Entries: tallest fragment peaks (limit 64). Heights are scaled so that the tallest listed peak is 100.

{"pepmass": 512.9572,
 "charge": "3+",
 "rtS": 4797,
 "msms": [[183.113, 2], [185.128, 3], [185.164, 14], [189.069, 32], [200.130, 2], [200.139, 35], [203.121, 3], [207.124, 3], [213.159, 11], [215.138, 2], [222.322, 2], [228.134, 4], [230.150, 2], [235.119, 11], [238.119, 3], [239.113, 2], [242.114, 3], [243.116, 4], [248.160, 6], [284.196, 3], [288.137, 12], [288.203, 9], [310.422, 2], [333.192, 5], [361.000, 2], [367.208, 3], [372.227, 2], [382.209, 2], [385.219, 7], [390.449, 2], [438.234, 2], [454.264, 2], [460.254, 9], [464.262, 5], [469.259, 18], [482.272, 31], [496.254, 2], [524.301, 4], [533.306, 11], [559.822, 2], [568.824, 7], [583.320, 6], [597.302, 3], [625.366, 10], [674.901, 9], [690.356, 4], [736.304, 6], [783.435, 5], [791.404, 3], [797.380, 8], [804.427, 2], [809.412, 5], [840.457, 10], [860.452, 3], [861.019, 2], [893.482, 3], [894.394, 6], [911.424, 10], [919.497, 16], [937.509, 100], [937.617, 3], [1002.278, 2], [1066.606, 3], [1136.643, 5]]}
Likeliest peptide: GMVIAKPGSITPHTK
P(correct): 99%
Mods: none | Chemical formula: C68H117N19O19S | Calculated mass: 1535.8494 Da | Mass error: +0.3 ppm | Share of listed intensity explained: 78% | Source protein: Elongation factor Tu (tuf, Q8KAH0) | Position in protein: 289-303 | Neutral mass: 1535.850 Da | Residues whose order the peaks leave open: G1-M2, S9-I10, T14-K15
Ion assignments: int(IA) = 185.13; int(VI-28) = 185.16; b2 = 189.07; int(AK) = 200.14; int(PH-28) = 207.12; int(VI) = 213.16; int(IT) = 215.14; y2-18 = 230.15; int(PH) = 235.12; int(HT) = 239.11; int(PGS) = 242.11; y2 = 248.16; int(VIA) = 284.20; b3 = 288.14; y3-18 = 367.21; y3 = 385.22; y9-18(2+) = 460.25; y4-18 = 464.26; y9(2+) = 469.26; y4 = 482.27; y10-18(2+) = 524.30; y10(2+) = 533.31; y11-18(2+) = 559.82; y11(2+) = 568.82; y5 = 583.32; y12(2+) = 625.37; y13(2+) = 674.90; y7 = 783.44; y8 = 840.46; y9-18 = 919.50; y9 = 937.51; y11 = 1136.64

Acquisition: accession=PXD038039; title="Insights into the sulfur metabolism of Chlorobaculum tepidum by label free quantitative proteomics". The biological material was derived from Chlorobaculum tepidum TLS. Lysis in S-TRAP buffer, TCEP/IAA, S-TRAP digestion, C18 desalting; nanoLC (C18, 45 min gradient for globules, 180 min for cells) on Orbitrap Fusion Lumos, DDA, HCD. Sample conditions: material: whole cell lysate; time: 40 hours post incubation. Digest: trypsin. Dissociation method: HCD.